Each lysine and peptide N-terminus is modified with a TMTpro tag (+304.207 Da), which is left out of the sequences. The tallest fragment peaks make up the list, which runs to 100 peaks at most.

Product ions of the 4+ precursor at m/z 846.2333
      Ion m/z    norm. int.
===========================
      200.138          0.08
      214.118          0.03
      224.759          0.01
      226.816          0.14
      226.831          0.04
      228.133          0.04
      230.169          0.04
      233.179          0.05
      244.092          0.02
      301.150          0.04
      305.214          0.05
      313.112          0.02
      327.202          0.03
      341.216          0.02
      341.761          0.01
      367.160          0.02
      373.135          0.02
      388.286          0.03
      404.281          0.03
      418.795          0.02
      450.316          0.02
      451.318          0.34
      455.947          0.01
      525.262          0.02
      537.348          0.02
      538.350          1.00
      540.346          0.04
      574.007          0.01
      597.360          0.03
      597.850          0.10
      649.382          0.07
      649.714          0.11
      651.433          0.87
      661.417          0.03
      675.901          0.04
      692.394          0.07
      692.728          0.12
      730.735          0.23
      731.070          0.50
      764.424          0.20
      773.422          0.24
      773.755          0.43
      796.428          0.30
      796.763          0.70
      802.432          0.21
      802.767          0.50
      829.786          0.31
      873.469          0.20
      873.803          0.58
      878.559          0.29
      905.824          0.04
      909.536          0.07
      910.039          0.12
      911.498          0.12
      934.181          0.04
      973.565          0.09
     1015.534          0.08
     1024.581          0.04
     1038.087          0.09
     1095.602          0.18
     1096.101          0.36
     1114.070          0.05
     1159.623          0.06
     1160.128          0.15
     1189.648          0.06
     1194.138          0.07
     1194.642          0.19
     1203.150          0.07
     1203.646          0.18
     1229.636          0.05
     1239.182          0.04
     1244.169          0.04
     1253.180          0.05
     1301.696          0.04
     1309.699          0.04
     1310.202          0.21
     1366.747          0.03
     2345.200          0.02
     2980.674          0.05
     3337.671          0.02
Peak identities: y1 +K (451.318) | y2 +S (538.350) | y3 +L (651.433) | y5 +NI (878.559) | y14++ (911.498) | b1 +V (404.281) | b2++ +K (418.795) | b5++ +NED (597.850) | b6++ +R (675.901) | b11++ (909.536) | b12++ +Q (973.565) | b12+++ (649.382) | b13++ +E (1038.087) | b13+++ (692.394) | b14++ +D (1095.602) | b14+++ (730.735) | b15++ +Q (1159.623) | b15+++ (773.422) | b16++ +S (1203.150) | b16+++ (802.432) | b18++ +VN (1309.699) | b18+++ (873.469) | b16-H2O++ (1194.138) | b16-NH3++ (1194.642) | b17-NH3++ (1244.169) | int. VQ-CO (200.138) | int. VN (214.118) | int. VQ (228.133) | int. NE (244.092) | int. SVN (301.150) | int. VNI (327.202) | int. NIL (341.216) | int. QED (373.135) | whole tag (305.214) | b12+++ isotope (649.714) | b13+++ isotope (692.728) | b14+++ isotope (731.070) | b15+++ isotope (773.755) | b16+++ isotope (802.767) | b18+++ isotope (873.803) | b11++ isotope (910.039) | b14++ isotope (1096.101) | b15++ isotope (1160.128) | b16++ isotope (1203.646)
ID: VKNEDRLPASVQEDQSVNILSK (very strong, 99%)
Modifications: only the fixed ones
Molecular formula: C128[13C]21H252N34[15N]6O47
Calculated mass: 3380.9085 Da
Error: -1.3 ppm
Share of listed intensity explained: 74%
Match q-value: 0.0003
Protein: EfeO-type cupredoxin-like domain-containing protein (Bd0792, Q6MPQ5)
Position in protein: 22-43
Organism: Bdellovibrio bacteriovorus
Residues the ladder does not order: N3-D5, L7-P8, A9-V11

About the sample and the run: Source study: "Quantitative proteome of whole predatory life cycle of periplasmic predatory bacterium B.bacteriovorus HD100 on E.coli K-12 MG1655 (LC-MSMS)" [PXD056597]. Species sampled: Bdellovibrio bacteriovorus HD100. Sample details: strain: HD100 and K-12 MG1655; material: cell pellet; genotype: wild type; medium: Ca/HEPES buffer. The digest was prepared with trypsin. Acquired on Orbitrap Fusion Lumos.